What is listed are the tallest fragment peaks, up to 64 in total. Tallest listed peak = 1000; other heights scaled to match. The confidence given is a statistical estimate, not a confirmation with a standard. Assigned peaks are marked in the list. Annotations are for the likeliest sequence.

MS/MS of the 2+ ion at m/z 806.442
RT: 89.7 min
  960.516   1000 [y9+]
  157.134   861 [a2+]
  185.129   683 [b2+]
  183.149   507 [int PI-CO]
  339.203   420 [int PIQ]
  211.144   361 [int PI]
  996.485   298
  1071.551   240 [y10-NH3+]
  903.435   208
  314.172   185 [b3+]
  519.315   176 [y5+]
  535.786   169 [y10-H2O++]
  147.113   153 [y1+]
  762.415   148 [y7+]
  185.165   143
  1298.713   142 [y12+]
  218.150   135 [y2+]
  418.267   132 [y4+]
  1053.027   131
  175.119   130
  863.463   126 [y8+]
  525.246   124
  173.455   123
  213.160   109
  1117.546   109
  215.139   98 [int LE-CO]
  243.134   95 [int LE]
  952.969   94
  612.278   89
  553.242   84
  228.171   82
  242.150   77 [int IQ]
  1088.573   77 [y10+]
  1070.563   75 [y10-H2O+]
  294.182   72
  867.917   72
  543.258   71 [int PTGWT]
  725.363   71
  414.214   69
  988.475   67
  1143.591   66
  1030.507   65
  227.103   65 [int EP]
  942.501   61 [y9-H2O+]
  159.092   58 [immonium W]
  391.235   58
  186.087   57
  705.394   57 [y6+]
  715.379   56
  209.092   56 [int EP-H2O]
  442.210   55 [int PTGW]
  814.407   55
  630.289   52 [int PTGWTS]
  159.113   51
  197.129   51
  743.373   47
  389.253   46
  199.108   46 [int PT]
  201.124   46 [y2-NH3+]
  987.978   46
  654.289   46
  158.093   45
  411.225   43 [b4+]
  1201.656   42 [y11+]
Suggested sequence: ALEPIQPTGWTSIAK
Certainty: very strong
Theoretical neutral mass: 1610.8668 Da; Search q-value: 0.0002; Organism: Fusobacterium nucleatum; Precursor neutral mass: 1610.869 Da; Order taken from the database: A1-L2, S12-I13

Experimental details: Sample: Fusobacterium nucleatum subsp. nucleatum ATCC 23726. Sample conditions: strain: ATCC 23726; material: cells; genome: NZ_CP028109.1. Digestion was done with trypsin. Fragmentation by HCD; spectra measured on Orbitrap Fusion.